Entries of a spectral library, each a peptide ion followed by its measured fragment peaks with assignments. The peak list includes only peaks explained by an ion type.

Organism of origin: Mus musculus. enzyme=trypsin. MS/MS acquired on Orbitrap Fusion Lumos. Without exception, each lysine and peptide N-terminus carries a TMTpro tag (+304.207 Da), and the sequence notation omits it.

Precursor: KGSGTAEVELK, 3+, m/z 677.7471
> (305.213 m/z, 190) cleaved tag
> (451.318 m/z, 688) y1
> (520.322 m/z, 246) b5(2+)
> (564.402 m/z, 466) y2
> (675.432 m/z, 85) y3-18
> (693.444 m/z, 467) y3
> (737.514 m/z, 116) b1
> (792.512 m/z, 298) y4
> (921.553 m/z, 164) y5
> (992.590 m/z, 104) y6
> (1110.672 m/z, 200) b6
> (1211.721 m/z, 195) a7
> (1239.714 m/z, 1000) b7
> (1294.713 m/z, 158) y10
> (1310.787 m/z, 77) a8
> (1338.784 m/z, 438) b8
> (1467.823 m/z, 691) b9
> (1580.906 m/z, 240) b10
Confidence in the match: 99%

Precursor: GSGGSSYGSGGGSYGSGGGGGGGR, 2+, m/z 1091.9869
> (175.118 m/z, 295) y1
> (305.214 m/z, 308) cleaved tag
> (346.182 m/z, 236) y4
> (362.236 m/z, 503) b1
> (403.204 m/z, 291) y5
> (449.267 m/z, 486) b2
> (460.224 m/z, 333) y6
> (506.289 m/z, 249) b3
> (517.248 m/z, 287) y7
> (557.244 m/z, 292) y8-17
> (563.310 m/z, 338) b4
> (574.268 m/z, 569) y8
> (622.347 m/z, 237) a5
> (650.343 m/z, 597) b5
> (661.300 m/z, 357) y9
> (718.322 m/z, 638) y10
> (737.373 m/z, 644) b6
> (872.437 m/z, 254) a7
> (881.385 m/z, 443) y11
> (900.435 m/z, 550) b7
> (957.455 m/z, 302) b8
> (968.418 m/z, 307) y12
> (1025.436 m/z, 377) y13
> (1044.488 m/z, 308) b9
> (1139.481 m/z, 715) y15
> (1226.513 m/z, 407) y16
> (1283.531 m/z, 1000) y17
> (1302.589 m/z, 239) b13
> (1446.597 m/z, 533) y18
> (1533.632 m/z, 338) y19
> (1620.662 m/z, 225) y20
> (1734.709 m/z, 496) y22
> (1821.730 m/z, 302) y23
Confidence in the match: 99%